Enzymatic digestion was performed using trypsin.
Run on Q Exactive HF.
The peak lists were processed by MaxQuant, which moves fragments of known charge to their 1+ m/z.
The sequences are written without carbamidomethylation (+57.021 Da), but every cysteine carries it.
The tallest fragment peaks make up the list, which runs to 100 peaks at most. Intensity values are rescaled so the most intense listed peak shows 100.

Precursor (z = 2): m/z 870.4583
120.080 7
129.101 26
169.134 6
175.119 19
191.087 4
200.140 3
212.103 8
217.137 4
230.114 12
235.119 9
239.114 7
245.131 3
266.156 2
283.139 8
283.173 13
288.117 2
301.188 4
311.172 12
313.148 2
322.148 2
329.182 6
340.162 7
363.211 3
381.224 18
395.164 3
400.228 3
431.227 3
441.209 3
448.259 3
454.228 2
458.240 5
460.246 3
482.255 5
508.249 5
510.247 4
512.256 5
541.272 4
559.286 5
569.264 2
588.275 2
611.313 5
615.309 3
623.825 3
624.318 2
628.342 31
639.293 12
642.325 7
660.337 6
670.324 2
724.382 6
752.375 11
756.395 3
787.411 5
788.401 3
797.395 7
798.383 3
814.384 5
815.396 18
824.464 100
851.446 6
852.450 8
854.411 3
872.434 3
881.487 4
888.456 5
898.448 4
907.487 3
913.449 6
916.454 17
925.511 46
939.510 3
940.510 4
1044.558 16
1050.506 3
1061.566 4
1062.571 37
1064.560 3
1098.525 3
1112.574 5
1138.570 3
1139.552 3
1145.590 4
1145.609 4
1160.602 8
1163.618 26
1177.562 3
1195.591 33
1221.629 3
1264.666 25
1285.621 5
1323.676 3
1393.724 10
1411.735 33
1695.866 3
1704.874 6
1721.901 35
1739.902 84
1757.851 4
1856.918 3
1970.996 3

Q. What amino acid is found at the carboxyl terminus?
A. R (arginine).

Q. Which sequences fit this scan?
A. AGTVFTTHTPVPAGIDR (prob. 0.99)

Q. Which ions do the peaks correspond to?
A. 120.08 [F immonium] | 175.12 [y1] | 212.10 [b3-H2O] | 230.11 [b3] | 239.11 [internal TH] | 301.19 [a4] | 311.17 [b4-H2O] | 329.18 [b4] | 340.16 [internal TTH] | 441.21 [internal TTHT] | 454.23 [internal PAGID] | 458.24 [b5-H2O] | 559.29 [b6-H2O] | 611.31 [y6-NH3] | 623.83 [y12-H2O^2+] | 624.32 [y12-NH3^2+] | 628.34 [y6] | 660.34 [b7-H2O] | 797.40 [b8-H2O] | 824.46 [y8] | 888.46 [a9] | 898.45 [b9-H2O] | 916.45 [b9] | 925.51 [y9] | 1044.56 [y10-H2O] | 1062.57 [y10] | 1112.57 [b11] | 1145.61 [y11-H2O] | 1163.62 [y11] | 1264.67 [y12] | 1393.72 [y13-H2O] | 1411.74 [y13] | 1739.90 [precursor]

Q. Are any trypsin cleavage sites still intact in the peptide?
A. No missed sites.

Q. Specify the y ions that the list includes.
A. y1, y6, y8, y9, y10, y11, y12 and y13.